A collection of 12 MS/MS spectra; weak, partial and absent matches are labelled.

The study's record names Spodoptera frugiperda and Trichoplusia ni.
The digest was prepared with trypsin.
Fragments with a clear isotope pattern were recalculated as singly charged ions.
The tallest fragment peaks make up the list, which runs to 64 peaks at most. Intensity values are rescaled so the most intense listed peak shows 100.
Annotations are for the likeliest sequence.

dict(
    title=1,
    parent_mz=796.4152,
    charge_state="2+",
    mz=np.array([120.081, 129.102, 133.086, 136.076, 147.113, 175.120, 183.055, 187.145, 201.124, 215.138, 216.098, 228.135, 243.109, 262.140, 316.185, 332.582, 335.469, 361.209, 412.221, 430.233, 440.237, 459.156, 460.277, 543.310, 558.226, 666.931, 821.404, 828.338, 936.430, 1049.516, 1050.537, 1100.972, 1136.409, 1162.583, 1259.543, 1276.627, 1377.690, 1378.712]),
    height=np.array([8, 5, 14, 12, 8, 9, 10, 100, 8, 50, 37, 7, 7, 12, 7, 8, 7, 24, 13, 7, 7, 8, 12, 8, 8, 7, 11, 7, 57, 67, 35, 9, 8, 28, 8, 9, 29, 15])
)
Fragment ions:
147.113	y1 +K
262.140	y2 +D
361.209	y3 +V
460.277	y4 +V
821.404	y7 +EMT
936.430	y8 +D
1049.516	y9 +L
1162.583	y10 +L
1276.627	y11 +N
1377.690	y12 +T
215.138	b2 +TL
316.185	b3 +T
430.233	b4 +N
543.310	b5 +L
129.102	y1-18
412.221	b4-18
187.145	a2
201.124	int TV
216.098	int TN
228.135	int NL
Match: TLTNLLDEMTVVDK (confident, 99%)
Modified residues: none
Backbone bonds with an ion: 10 of 13
Precursor neutral mass: 1590.816 Da
Order not fixed by the main ion series: T1-L2, E8-T10

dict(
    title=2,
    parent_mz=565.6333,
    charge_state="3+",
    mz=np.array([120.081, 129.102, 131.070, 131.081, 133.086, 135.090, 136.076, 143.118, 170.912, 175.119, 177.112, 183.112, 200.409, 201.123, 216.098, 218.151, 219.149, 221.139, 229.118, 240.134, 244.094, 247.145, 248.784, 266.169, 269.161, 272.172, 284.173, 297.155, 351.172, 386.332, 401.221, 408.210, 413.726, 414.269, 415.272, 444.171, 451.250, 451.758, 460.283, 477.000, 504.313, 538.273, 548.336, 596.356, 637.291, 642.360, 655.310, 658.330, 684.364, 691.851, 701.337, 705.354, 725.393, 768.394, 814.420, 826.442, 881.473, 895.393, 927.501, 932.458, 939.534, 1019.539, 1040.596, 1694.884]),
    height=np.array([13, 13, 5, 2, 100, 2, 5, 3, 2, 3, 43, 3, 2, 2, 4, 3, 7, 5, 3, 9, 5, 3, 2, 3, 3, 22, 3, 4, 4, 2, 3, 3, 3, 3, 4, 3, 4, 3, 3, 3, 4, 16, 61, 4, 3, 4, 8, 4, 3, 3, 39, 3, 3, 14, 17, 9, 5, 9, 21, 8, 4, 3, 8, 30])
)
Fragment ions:
175.119	y1 +R
272.172	y2 +P
401.221	y3 +E
538.273	y4 +H
701.337	y5 +Y
351.172	y5^2
814.420	y6 +I
927.501	y7 +L
1040.596	y8 +I
642.360	y11^2 +GSV
240.134	b2 +[Glu->pyro-Glu]-EK
297.155	b3 +G
655.310	b7
768.394	b8 +I
881.473	b9 +L
637.291	b7-18
269.161	a3
1694.884	precursor
136.076	immonium Y
Match: [Glu->pyro-Glu]-EKGDGSVILIYHEPR (tentative, 50%)
Precursor neutral mass: 1693.878 Da

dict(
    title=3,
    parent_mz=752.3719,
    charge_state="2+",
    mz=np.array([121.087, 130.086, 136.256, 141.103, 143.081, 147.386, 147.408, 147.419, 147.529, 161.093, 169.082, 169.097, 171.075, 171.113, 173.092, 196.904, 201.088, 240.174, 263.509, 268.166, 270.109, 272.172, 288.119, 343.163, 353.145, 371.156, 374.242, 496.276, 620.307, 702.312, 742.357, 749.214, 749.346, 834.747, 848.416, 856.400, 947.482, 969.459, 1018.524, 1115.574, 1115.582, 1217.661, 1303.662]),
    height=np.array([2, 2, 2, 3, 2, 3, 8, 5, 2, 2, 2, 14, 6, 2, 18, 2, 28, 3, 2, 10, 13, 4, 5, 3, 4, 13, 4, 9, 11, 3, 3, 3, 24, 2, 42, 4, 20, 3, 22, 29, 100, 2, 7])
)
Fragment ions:
374.242	y3 +NIK
620.307	y5 +MN[Deamidated]
749.346	y6 +E
848.416	y7 +V
947.482	y8 +V
1018.524	y9 +A
1115.574	y10 +P
1303.662	y12 +ST
201.088	b2 +AE
288.119	b3 +S
130.086	y1-17
270.109	b3-18
371.156	b4-18
173.092	a2
141.103	int PA-28
169.097	int PA
171.113	int AV
268.166	int PAV
343.163	int N[Deamidated]NI
496.276	int PAVVE
Match: AESTPAVVEMN[Deamidated]NIK (fairly confident, 95%)
Modified residues: deamidation on N11
Backbone bonds with an ion: 9 of 13
Precursor neutral mass: 1502.729 Da
Order not fixed by the main ion series: A1-E2, M10-N11, N12-K14

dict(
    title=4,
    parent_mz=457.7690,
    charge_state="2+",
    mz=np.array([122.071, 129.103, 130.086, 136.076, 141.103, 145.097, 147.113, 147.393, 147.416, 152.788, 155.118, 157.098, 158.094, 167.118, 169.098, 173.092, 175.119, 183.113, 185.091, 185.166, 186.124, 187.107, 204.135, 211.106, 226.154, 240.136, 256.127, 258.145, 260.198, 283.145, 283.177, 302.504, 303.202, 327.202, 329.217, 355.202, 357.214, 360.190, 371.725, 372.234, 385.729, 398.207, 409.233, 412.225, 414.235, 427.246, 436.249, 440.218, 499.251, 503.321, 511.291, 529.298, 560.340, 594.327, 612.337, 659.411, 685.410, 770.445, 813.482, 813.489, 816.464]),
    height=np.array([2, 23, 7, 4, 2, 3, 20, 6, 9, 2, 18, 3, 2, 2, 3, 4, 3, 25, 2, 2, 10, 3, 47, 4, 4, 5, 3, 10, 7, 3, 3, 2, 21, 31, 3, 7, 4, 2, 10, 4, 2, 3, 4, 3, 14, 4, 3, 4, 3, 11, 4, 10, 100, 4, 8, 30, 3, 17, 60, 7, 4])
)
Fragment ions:
147.113	y1 +K
204.135	y2 +G
303.202	y3 +V
503.321	y5 +SI
560.340	y6 +G
659.411	y7 +V
371.725	y8^2 +T[Dehydrated]
813.482	y9 +A
173.092	b2 +TA
256.127	b3 +T[Dehydrated]
355.202	b4 +V
412.225	b5 +G
499.251	b6 +S
612.337	b7 +I
129.103	y1-18
130.086	y1-17
186.124	y2-18
187.107	y2-17
594.327	b7-18
145.097	a2
327.202	a4
155.118	int T[Dehydrated]V-28
157.098	int VG
183.113	int T[Dehydrated]V
240.136	int T[Dehydrated]VG
258.145	int GSI
357.214	int VGSI
Match: TAT[Dehydrated]VGSIVGK (fairly confident, 90%)
Modified residues: dehydration on T3
Backbone bonds with an ion: 9 of 9
Precursor neutral mass: 913.523 Da
Order not fixed by the main ion series: none

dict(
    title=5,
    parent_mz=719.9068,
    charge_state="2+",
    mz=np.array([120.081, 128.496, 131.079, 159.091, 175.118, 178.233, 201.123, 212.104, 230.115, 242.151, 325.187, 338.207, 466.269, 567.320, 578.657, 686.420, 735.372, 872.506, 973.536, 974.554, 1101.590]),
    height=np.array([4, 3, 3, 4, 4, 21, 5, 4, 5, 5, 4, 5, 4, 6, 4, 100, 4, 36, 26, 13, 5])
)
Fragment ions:
175.118	y1 +R
686.420	y6
872.506	y7 +W
973.536	y8 +T
1101.590	y9 +Q
338.207	b3 +[Glu->pyro-Glu]-EIL
466.269	b4 +Q
567.320	b5 +T
735.372	b6-18
201.123	int TV
212.104	int QT-18
230.115	int QT
242.151	int LQ
159.091	immonium W
Match: [Glu->pyro-Glu]-EILQTWPLTTVR (tentative, 40%)
Precursor neutral mass: 1437.799 Da

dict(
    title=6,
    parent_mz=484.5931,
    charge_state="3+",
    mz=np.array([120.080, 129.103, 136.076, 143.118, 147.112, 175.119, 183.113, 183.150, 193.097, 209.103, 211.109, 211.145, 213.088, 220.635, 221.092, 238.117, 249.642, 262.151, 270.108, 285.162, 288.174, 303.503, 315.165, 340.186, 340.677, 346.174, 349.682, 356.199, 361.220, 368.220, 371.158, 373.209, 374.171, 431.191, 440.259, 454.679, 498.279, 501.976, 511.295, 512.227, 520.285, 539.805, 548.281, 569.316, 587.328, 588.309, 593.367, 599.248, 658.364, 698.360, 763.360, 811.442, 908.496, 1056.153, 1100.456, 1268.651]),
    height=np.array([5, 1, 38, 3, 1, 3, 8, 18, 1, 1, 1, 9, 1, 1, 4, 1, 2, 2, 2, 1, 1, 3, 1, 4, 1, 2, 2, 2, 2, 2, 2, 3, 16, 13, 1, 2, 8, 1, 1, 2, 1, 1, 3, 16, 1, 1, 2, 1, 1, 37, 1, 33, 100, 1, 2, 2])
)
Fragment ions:
175.119	y1 +R
262.151	y2 +S
361.220	y3 +V
498.279	y4 +H
249.642	y4^2
569.316	y5 +A
285.162	y5^2
698.360	y6 +E
349.682	y6^2
811.442	y7 +L
908.496	y8 +P
511.295	y9^2 +L
539.805	y10^2 +G
211.109	b2 +[Glu->pyro-Glu]-EV
374.171	b3 +Y
431.191	b4 +G
340.677	y6-18^2
193.097	b2-18
183.113	a2
346.174	a3
183.150	int LP-28
209.103	int AH
211.145	int LP
221.092	int YG
340.186	int PLE
548.281	int PLEAH
136.076	immonium Y
Match: [Glu->pyro-Glu]-EVYGLPLEAHVSR (leaning, 75%)
Precursor neutral mass: 1450.757 Da

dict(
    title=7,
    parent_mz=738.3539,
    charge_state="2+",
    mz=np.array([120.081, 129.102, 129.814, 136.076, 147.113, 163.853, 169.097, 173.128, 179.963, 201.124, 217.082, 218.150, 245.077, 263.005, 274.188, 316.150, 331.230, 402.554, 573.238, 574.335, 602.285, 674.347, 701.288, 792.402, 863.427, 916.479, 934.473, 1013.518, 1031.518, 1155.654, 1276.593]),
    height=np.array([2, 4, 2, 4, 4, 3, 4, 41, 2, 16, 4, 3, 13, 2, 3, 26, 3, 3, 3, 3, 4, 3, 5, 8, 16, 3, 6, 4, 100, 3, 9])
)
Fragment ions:
147.113	y1 +K
218.150	y2 +A
863.427	y7
934.473	y8 +A
1031.518	y9 +P
201.124	b2 +SL
316.150	b3 +D
129.102	y1-18
173.128	a2
169.097	int PA
217.082	int DE-28
245.077	int DE
701.288	int PAAW[Dioxidation]DQ
Match: SLDEPAAW[Dioxidation]DQLAK (fairly confident, 85%)
Modified residues: dioxidation on W8
Backbone bonds with an ion: 7 of 12
Precursor neutral mass: 1474.693 Da
Order not fixed by the main ion series: S1-L2, A7-L11

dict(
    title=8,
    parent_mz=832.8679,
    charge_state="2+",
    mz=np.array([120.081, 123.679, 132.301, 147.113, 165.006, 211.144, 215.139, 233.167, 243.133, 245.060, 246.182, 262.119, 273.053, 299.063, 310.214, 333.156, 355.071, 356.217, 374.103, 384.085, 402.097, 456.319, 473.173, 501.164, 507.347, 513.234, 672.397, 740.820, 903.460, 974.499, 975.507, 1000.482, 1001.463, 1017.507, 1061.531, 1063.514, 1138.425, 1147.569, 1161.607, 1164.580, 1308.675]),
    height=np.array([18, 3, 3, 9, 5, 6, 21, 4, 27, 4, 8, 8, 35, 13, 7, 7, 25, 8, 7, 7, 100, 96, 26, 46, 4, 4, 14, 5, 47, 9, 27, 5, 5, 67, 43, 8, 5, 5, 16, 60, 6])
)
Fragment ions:
147.113	y1 +K
246.182	y2 +V
456.319	y4 +PL
672.397	y6 +TD
903.460	y8 +AC[Carbamidomethyl]
1017.507	y9 +N
1164.580	y10 +F
273.053	b2 +C[Pyro-carbamidomethyl]E
402.097	b3 +E
501.164	b4 +V
1000.482	y9-17
384.085	b3-18
245.060	a2
374.103	a3
473.173	a4
211.144	int PL
262.119	int FN
310.214	int PLV
333.156	int FNA
120.081	immonium F
Match: C[Pyro-carbamidomethyl]EEVFNAC[Carbamidomethyl]TDPLVK (leaning, 75%)
Precursor neutral mass: 1663.721 Da

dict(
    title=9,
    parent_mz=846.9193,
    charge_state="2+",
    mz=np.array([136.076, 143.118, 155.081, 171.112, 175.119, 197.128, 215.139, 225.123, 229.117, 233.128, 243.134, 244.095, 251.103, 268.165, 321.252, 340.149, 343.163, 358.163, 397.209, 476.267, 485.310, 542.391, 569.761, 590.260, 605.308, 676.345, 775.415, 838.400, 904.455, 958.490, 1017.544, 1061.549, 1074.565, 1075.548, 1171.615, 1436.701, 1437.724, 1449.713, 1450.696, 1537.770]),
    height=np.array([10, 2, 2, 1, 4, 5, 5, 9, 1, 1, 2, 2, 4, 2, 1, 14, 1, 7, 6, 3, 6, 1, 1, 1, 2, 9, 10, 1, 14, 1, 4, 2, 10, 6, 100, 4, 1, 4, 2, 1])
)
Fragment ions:
175.119	y1 +R
476.267	y4 +MAV
605.308	y5 +E
676.345	y6 +A
775.415	y7 +V
904.455	y8 +E
1017.544	y9 +L
1074.565	y10 +G
1171.615	y11 +P
1449.713	y13 +DY
243.134	b2 +EL
358.163	b3 +D
225.123	b2-18
340.149	b3-18
215.139	a2
143.118	int GL-28
155.081	int PG
171.112	int GL
229.117	int LD
268.165	int PGL
397.209	int PGLE
136.076	immonium Y
Match: ELDYPGLEVAEMAVR at M+1 (confident, 99%)
Modified residues: none
Backbone bonds with an ion: 11 of 14
Precursor neutral mass: 1691.824 Da (M+1 peak)
Order not fixed by the main ion series: E1-L2, M12-V14

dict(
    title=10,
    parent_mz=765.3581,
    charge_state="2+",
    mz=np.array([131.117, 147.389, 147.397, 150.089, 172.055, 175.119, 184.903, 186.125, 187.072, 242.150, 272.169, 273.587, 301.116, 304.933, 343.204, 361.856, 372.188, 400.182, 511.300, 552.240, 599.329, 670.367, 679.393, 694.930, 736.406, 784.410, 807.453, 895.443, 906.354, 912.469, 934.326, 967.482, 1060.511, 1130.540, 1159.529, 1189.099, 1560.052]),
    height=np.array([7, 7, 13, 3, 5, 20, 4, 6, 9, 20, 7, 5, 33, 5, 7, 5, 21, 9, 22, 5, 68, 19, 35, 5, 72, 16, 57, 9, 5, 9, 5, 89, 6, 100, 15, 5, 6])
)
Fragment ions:
175.119	y1 +R
272.169	y2 +P
343.204	y3 +A
511.300	y5 +PA
679.393	y7 +PA
736.406	y8 +G
807.453	y9 +A
967.482	y10 +C[Carbamidomethyl]
1130.540	y11 +Y
187.072	b2 +GE
301.116	b3 +N
400.182	b4 +V
372.188	a4
Match: GENVYC[Carbamidomethyl]AGPAPAAPR (confident, 99%)
Modified residues: carbamidomethylation on C6
Backbone bonds with an ion: 11 of 14
Precursor neutral mass: 1528.702 Da
Order not fixed by the main ion series: G1-E2, P9-A10, P11-A12

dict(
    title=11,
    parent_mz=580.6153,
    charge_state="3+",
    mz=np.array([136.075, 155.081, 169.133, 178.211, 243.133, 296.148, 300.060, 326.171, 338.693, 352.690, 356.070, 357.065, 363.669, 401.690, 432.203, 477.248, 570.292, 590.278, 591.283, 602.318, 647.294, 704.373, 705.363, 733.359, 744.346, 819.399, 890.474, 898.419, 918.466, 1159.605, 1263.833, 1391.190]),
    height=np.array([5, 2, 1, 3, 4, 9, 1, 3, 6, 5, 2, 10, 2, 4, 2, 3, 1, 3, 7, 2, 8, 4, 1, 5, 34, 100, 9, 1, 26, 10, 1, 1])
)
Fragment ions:
432.203	y3 +PC[Carbamidomethyl]R
590.278	y5 +SA
647.294	y6 +G
744.346	y7 +P
570.292	b5
733.359	b6 +Y
363.669	y7-18^2
705.363	a6
326.171	int PID
602.318	int PIDLY
136.075	immonium Y
591.283	y5+i
Match: MPIDLYYVPGSAPC[Carbamidomethyl]R at M+1 (fairly confident, 90%)
Modified residues: carbamidomethylation on C14
Backbone bonds with an ion: 6 of 14
Precursor neutral mass: 1738.824 Da (M+1 peak)
Order not fixed by the main ion series: M1-L5, Y7-V8, S11-A12, P13-R15

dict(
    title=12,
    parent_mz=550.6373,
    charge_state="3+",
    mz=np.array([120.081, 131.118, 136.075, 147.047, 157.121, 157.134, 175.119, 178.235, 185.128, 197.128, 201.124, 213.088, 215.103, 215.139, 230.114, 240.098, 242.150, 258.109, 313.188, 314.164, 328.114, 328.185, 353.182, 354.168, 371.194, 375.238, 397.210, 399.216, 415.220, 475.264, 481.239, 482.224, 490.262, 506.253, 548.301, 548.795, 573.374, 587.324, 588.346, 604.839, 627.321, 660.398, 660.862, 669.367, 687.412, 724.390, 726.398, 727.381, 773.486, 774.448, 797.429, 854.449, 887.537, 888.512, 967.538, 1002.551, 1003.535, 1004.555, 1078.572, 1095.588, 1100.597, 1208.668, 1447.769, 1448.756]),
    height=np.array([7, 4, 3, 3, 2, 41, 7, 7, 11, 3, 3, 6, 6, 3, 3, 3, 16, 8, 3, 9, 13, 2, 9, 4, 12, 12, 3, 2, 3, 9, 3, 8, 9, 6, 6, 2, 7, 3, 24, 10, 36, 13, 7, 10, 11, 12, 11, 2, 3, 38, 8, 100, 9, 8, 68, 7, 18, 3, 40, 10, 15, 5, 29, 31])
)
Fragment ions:
175.119	y1 +R
375.238	y3 +SI
490.262	y4 +D
627.321	y5 +H
314.164	y5^2
726.398	y6 +V
797.429	y7 +A
399.216	y7^2
854.449	y8 +G
967.538	y9 +L
1095.588	y10 +Q
548.301	y10^2
1208.668	y11 +L
604.839	y11^2
669.367	y12^2 +E
185.128	b2 +AL
313.188	b3 +Q
475.264	y9-18^2
1078.572	y10-17
660.862	y12-17^2
1447.769	y13-18
1448.756	y13-17
724.390	y13-18^2
157.134	a2
201.124	int SI
230.114	int QE-28
240.098	int QE-18
242.150	int LQ
258.109	int QE
353.182	int LQE-18
371.194	int LQE
Match: ALQELQLGAVHDSIR (confident, 99%)
Modified residues: none
Backbone bonds with an ion: 12 of 14
Precursor neutral mass: 1648.890 Da
Order not fixed by the main ion series: A1-L2, S13-I14